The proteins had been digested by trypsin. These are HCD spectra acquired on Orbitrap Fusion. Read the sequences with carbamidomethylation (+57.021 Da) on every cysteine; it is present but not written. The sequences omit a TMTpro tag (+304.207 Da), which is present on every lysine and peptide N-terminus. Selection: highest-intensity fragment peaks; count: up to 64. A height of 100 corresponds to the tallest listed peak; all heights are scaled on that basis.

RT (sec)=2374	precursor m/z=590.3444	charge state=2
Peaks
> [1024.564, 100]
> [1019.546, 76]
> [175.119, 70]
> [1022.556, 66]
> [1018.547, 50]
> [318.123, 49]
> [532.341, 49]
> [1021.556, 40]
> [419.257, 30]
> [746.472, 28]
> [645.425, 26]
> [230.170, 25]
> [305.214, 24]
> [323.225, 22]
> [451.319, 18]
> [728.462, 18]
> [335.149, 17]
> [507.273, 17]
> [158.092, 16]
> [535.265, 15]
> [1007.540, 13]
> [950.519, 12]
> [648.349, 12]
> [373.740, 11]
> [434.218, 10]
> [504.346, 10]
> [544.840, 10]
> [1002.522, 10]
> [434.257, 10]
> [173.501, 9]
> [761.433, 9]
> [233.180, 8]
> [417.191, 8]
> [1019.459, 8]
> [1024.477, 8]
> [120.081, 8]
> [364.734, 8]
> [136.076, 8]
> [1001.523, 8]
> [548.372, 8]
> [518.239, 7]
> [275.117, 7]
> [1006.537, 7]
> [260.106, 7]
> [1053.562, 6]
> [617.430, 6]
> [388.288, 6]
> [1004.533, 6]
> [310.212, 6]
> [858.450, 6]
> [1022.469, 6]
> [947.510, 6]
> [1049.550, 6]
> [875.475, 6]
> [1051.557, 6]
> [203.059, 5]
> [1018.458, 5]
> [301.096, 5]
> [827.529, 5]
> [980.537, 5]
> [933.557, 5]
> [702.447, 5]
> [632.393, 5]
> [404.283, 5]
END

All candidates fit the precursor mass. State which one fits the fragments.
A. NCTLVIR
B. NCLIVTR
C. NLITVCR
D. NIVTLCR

Candidate C: NLITVCR.

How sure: high
Assignments: y1-NH3 (158.092), y1 (175.119), cleaved tag (305.214), y2-NH3 (318.123), y2 (335.149), y3-NH3 (417.191), b1 (419.257), y3 (434.218), a2 (504.346), y4-NH3 (518.239), b2 (532.341), y4 (535.265), a3 (617.430), b3 (645.425), y5 (648.349), b4-H2O (728.462), b4 (746.472), y6 (761.433), b5-H2O (827.529)